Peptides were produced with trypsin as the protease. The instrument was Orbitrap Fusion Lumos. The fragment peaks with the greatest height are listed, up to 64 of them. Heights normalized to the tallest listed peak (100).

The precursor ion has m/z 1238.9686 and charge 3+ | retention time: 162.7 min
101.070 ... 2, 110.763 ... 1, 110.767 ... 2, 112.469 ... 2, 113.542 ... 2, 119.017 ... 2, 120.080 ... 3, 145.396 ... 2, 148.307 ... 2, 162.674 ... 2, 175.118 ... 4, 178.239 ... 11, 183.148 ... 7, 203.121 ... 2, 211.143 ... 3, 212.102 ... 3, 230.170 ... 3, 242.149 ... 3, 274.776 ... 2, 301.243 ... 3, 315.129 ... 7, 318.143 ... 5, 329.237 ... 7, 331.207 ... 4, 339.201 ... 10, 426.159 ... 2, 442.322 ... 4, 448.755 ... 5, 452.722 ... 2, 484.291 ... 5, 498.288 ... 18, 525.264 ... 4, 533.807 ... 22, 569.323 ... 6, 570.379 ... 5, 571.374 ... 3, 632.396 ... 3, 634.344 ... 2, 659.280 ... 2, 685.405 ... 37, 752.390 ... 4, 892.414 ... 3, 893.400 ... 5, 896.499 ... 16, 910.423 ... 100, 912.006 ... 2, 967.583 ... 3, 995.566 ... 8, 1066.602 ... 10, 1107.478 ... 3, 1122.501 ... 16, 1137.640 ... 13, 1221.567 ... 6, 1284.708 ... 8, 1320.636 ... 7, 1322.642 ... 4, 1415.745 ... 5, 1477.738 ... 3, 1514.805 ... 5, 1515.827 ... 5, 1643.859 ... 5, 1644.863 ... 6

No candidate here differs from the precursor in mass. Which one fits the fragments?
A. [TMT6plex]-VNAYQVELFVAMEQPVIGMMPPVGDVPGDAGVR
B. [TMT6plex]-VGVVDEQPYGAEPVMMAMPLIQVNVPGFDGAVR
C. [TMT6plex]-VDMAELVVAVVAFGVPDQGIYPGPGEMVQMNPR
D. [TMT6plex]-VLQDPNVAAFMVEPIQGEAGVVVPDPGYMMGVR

It's D: [TMT6plex]-VLQDPNVAAFMVEPIQGEAGVVVPDPGYMMGVR.

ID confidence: almost certain
Identified fragments: 101.070 (Imm-Q); 120.080 (Imm-F); 175.118 (y1); 183.148 (int PI-CO); 211.143 (int PI); 212.102 (int PN); 230.170 (cleaved tag); 242.149 (int LQ); 301.243 (a1); 315.129 (int QGE); 318.143 (int PGY); 329.237 (b1); 331.207 (y3); 339.201 (int PIQ); 442.322 (b2); 525.264 (int PIQGE); 570.379 (b3); 685.405 (b4); 893.400 (y8-NH3); 896.499 (b6); 910.423 (y8); 995.566 (b7); 1066.602 (b8); 1122.501 (y10); 1137.640 (b9); 1221.567 (y11); 1284.708 (b10); 1320.636 (y12); 1415.745 (b11); 1514.805 (b12); 1643.859 (b13); 1644.863 (b13 iso1)